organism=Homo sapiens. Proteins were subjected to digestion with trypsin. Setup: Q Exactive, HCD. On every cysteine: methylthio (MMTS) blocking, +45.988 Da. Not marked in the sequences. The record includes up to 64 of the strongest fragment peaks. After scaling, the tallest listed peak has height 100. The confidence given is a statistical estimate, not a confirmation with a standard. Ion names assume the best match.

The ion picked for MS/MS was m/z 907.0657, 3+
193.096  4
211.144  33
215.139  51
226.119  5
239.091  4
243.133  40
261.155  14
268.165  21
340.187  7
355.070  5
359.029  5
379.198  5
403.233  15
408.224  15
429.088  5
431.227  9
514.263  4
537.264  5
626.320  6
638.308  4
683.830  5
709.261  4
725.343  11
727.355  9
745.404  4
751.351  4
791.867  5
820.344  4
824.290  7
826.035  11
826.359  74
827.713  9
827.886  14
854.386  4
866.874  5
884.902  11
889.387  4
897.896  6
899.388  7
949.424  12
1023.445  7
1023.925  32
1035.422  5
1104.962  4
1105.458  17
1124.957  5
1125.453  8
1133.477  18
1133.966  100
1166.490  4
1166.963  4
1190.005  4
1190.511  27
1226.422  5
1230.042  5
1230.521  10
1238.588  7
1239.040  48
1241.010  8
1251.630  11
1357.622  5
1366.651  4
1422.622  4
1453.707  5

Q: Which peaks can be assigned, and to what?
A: y2 at 261.155, y3 at 408.224, y4 at 537.264, y5 at 638.308, y6 at 725.343, y7 at 854.386, y10 at 1251.630, y10 2+ at 626.320, y11 at 1366.651, y11 2+ at 683.830, y12 at 1453.707, y12 2+ at 727.355, y13 2+ at 791.867, y15 2+ at 884.902, y16 2+ at 949.424, y17 2+ at 1023.925, y18 2+ at 1105.458, y19 2+ at 1133.966, y20 2+ at 1190.511, y21 2+ at 1239.040, y21 3+ at 826.359, b2 at 243.133, b3 at 340.187, b21 2+ at 1230.042, y19-H2O 2+ at 1124.957, y19-NH3 2+ at 1125.453, y21-NH3 2+ at 1230.521, a2 at 215.139, int. PL at 211.144, int. PLG at 268.165, int. PLGY at 431.227

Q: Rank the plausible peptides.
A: IEPLGYCEDAESN(deam)RQLESTEFNK, probability 98%